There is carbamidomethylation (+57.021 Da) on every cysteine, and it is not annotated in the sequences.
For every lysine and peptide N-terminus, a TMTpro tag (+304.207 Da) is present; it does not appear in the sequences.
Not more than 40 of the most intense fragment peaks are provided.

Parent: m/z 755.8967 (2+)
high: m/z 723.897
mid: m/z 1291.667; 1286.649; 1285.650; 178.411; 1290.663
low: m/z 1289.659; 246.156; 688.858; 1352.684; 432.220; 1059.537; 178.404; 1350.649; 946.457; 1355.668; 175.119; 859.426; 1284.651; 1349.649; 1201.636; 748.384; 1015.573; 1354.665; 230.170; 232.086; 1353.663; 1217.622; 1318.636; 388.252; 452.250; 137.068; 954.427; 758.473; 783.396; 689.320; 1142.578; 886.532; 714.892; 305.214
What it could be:
1. M[Oxidation]LSGIGAEGEAR [0.90]
Elemental formula: C56[13C]7H108N16[15N]2O22S; Precursor mass error: +0.4 ppm; Source protein: Chromatin assembly factor 1 subunit B (CHAF1B, Q13112); Measured neutral mass: 1509.779 Da
Fragment ions: 175.119: y1, 246.156: y2, 432.220: y4, 689.320: y7, 859.426: y9, 946.457: y10, 1059.537: y11, 452.250: b1, 758.473: b5-CH4SO, 886.532: b7-CH4SO, 1015.573: b8-CH4SO, 1201.636: b10-CH4SO, 723.897: p-CH4SO++, 305.214: whole tag

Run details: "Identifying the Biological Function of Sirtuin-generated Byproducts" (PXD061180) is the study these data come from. Organism(s): Homo sapiens. Conditions of this sample: strain: HCT116; material: cell lysate; extract: soluble fraction after 48-58 °C heat gradient; multiplexed treatments: water control, O-acetyl-ADP-ribose, ADP-ribose, nicotinamide, NAD, AMP (1 mM each). Proteins were cut into peptides with trypsin. Fragmentation was carried out by HCD, with Orbitrap Fusion Lumos as the instrument.